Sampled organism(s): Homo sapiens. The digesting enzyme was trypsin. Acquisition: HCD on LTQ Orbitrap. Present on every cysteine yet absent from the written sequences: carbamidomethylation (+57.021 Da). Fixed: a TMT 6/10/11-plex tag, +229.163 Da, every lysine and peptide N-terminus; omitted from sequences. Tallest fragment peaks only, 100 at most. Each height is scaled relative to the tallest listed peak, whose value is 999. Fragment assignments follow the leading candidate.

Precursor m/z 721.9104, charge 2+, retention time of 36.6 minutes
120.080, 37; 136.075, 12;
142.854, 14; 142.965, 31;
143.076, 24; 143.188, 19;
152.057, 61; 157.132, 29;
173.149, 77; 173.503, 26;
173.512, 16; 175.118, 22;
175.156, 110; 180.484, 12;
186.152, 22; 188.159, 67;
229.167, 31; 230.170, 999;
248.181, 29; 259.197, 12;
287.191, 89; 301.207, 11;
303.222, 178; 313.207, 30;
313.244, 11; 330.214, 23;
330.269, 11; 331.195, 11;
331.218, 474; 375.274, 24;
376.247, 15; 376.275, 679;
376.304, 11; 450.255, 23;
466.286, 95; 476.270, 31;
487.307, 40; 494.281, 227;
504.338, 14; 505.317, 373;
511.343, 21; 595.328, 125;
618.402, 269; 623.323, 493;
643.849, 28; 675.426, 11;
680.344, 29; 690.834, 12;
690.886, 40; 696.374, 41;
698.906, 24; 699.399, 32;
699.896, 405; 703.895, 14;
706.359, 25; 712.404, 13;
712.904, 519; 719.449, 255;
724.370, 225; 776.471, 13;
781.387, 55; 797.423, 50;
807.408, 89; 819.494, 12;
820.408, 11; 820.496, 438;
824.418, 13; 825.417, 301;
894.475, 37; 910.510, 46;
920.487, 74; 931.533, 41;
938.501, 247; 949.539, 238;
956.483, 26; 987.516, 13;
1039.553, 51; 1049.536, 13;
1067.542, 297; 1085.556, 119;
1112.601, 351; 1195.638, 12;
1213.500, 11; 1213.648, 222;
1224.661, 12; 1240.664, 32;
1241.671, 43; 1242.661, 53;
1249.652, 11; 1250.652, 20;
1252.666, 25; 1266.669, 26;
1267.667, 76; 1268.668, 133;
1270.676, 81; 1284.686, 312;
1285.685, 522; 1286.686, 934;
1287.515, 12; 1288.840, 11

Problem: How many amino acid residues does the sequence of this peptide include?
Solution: The peptide has 8 residues.

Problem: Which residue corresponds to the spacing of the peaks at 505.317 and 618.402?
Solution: A difference of 113.085 is observed; it matches leucine or isoleucine (L/I), residue mass 113.084.

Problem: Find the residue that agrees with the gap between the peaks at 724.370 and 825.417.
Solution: The gap comes to 101.047. The residue that fits is threonine (T), residue mass 101.048.

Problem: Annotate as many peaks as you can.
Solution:
| m/z | ion |
|---|---|
| 376.275 | y1 +K |
| 505.317 | y2 +E |
| 618.402 | y3 +L |
| 719.449 | y4 +T |
| 820.496 | y5 +T |
| 949.539 | y6 +E |
| 1112.601 | y7 +Y |
| 331.218 | b1 +T |
| 494.281 | b2 +Y |
| 623.323 | b3 +E |
| 724.370 | b4 +T |
| 825.417 | b5 +T |
| 938.501 | b6 +L |
| 1067.542 | b7 +E |
| 487.307 | y2-H2O |
| 931.533 | y6-H2O |
| 476.270 | b2-H2O |
| 706.359 | b4-H2O |
| 807.408 | b5-H2O |
| 920.487 | b6-H2O |
| 1049.536 | b7-H2O |
| 303.222 | a1 |
| 466.286 | a2 |
| 595.328 | a3 |
| 696.374 | a4 |
| 797.423 | a5 |
| 910.510 | a6 |
| 1039.553 | a7 |
| 712.904 | parent-H2O(2+) |
| 136.075 | imm Y |
| 230.170 | whole tag |

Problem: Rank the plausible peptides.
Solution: TYETTLEK
Match probability: 99%
Other contenders: nothing close

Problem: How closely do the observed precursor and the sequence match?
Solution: Compared with the calculated m/z (721.9108), the error amounts to -0.5 ppm.

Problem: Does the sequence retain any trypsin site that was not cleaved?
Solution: Count: 0.

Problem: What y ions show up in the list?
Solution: y1, y2, y3, y4, y5, y6 and y7.

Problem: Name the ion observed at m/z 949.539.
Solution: Assignment for m/z 949.539: y6, i.e. the last 6 residues (ETTLEK), charge 1+.